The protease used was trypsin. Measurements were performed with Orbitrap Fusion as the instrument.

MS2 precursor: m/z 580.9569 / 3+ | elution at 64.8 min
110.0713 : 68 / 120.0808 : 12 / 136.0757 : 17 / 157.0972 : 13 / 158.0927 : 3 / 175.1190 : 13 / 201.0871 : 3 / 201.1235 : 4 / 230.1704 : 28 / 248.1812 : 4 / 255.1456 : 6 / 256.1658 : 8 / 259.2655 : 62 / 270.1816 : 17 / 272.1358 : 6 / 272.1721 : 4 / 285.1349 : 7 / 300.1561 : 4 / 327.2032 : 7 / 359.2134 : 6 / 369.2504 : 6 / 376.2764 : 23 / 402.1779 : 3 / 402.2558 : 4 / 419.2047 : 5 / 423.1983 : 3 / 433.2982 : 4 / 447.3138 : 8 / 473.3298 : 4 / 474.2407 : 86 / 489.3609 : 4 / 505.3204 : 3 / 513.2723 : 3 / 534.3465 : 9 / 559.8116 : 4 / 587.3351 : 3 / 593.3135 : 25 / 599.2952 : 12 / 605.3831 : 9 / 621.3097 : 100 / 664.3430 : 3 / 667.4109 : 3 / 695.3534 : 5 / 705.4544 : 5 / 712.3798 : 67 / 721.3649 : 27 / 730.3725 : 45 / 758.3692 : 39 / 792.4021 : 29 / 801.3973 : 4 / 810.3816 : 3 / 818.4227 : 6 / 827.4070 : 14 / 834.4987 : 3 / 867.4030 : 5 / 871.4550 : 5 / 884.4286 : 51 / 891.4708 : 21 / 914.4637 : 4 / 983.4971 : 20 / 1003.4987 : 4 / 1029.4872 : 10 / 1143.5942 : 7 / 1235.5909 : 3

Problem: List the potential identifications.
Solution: (tmt)-EDFHVGN(deam)LYFNR, 0.99

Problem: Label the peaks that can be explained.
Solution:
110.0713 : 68 imm(H) / 120.0808 : 12 imm(F) / 136.0757 : 17 imm(Y) / 157.0972 : 13 internal VG / 158.0927 : 3 y1-NH3 / 175.1190 : 13 y1 / 201.0871 : 3 ? / 201.1235 : 4 ? / 230.1704 : 28 tag ion / 248.1812 : 4 ? / 255.1456 : 6 ? / 256.1658 : 8 ? / 259.2655 : 62 ? / 270.1816 : 17 ? / 272.1358 : 6 y2-NH3 / 272.1721 : 4 ? / 285.1349 : 7 internal FH / 300.1561 : 4 ? / 327.2032 : 7 ? / 359.2134 : 6 b1 / 369.2504 : 6 ? / 376.2764 : 23 ? / 402.1779 : 3 ? / 402.2558 : 4 ? / 419.2047 : 5 y3-NH3 / 423.1983 : 3 ? / 433.2982 : 4 ? / 447.3138 : 8 ? / 473.3298 : 4 ? / 474.2407 : 86 b2 / 489.3609 : 4 ? / 505.3204 : 3 ? / 513.2723 : 3 ? / 534.3465 : 9 ? / 559.8116 : 4 ? / 587.3351 : 3 ? / 593.3135 : 25 a3 / 599.2952 : 12 y4 / 605.3831 : 9 ? / 621.3097 : 100 b3 / 664.3430 : 3 ? / 667.4109 : 3 ? / 695.3534 : 5 y5-NH3 / 705.4544 : 5 ? / 712.3798 : 67 y5 / 721.3649 : 27 ? / 730.3725 : 45 a4 / 758.3692 : 39 b4 / 792.4021 : 29 ? / 801.3973 : 4 ? / 810.3816 : 3 y6-NH3 / 818.4227 : 6 ? / 827.4070 : 14 y6 / 834.4987 : 3 ? / 867.4030 : 5 y7-NH3 / 871.4550 : 5 ? / 884.4286 : 51 y7 / 891.4708 : 21 ? / 914.4637 : 4 b6 / 983.4971 : 20 y8 / 1003.4987 : 4 ? / 1029.4872 : 10 b7 / 1143.5942 : 7 ? / 1235.5909 : 3 ?

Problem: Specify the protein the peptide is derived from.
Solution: 1-pyrroline-5-carboxylate dehydrogenase (rocA, P39634), residues 461 to 472.

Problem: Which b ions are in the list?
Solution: b1, b2, b3, b4, b6 and b7.

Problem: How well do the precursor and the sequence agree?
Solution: The deviation from the calculated m/z of 580.9563 is +1.1 ppm.